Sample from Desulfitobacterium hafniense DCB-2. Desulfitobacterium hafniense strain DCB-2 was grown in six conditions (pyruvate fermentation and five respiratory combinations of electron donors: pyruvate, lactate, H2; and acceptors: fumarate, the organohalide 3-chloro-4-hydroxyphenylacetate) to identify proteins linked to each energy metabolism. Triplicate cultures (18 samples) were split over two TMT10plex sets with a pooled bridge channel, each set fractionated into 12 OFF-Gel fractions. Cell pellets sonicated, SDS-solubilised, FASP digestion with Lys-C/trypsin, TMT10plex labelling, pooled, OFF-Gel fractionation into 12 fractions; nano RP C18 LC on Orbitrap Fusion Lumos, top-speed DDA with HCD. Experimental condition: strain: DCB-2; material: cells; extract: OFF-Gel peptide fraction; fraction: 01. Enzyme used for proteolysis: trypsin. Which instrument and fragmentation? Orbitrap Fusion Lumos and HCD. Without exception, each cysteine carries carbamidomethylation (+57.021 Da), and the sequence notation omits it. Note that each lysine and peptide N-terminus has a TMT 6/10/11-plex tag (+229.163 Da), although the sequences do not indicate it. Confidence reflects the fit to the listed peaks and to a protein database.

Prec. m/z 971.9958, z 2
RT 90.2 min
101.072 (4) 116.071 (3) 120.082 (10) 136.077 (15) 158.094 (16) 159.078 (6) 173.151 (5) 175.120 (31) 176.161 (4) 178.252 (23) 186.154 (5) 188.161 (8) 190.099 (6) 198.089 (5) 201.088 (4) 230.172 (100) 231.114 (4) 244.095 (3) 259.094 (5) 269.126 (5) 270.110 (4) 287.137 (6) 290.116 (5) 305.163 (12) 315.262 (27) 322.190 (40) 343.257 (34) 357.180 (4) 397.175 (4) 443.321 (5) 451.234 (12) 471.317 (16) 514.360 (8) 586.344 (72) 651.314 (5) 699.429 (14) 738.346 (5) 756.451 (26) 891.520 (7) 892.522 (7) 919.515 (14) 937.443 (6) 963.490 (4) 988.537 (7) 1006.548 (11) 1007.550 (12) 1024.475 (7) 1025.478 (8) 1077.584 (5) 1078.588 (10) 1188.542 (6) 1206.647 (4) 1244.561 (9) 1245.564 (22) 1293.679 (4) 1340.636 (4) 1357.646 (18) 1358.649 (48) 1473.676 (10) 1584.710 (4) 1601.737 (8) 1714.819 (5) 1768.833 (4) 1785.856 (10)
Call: LQDLGYSAQSAEEFR
ID confidence: 99%
Error: +7.0 ppm | Explained intensity: 73% | Bonds covered: 13 of 14 | From protein: ABC transporter related (Dhaf_3888, B8FSB6) | Residues: 563-577 | Protein's organism: Desulfitobacterium hafniense | Order not shown by the fragments: A11-E12
Marked peaks:
- 230.172: whole tag
- 586.344: b(3)
- 322.190: y(2)
- 343.257: b(1)
- 175.120: y(1)
- 315.262: a(1)
- 756.451: b(5)
- 1357.646: y(12)
- 471.317: b(2)
- 158.094: y(1)-NH3
- 136.077: immonium Y
- 919.515: b(6)
- 699.429: b(4)
- 451.234: y(3)
- 1007.550: b(7) isotope
- 305.163: y(2)-NH3
- 1006.548: b(7)
- 120.082: immonium F
- 1244.561: y(11)
- 1025.478: y(9) isotope
- 988.537: b(7)-H2O
- 1024.475: y(9)
- 892.522: a(6) isotope
- 891.520: a(6)
- 159.078: int SA
- 287.137: int SAQ
- 937.443: y(8)
- 738.346: y(6)
- 269.126: int SAQ-H2O
- 651.314: y(5)
- 259.094: int EE
- 1077.584: b(8)
- 443.321: a(2)
- 201.088: int AE
- 963.490: precursor-NH3²⁺
- 357.180: int QDL
- 101.072: immonium Q
- 244.095: int QD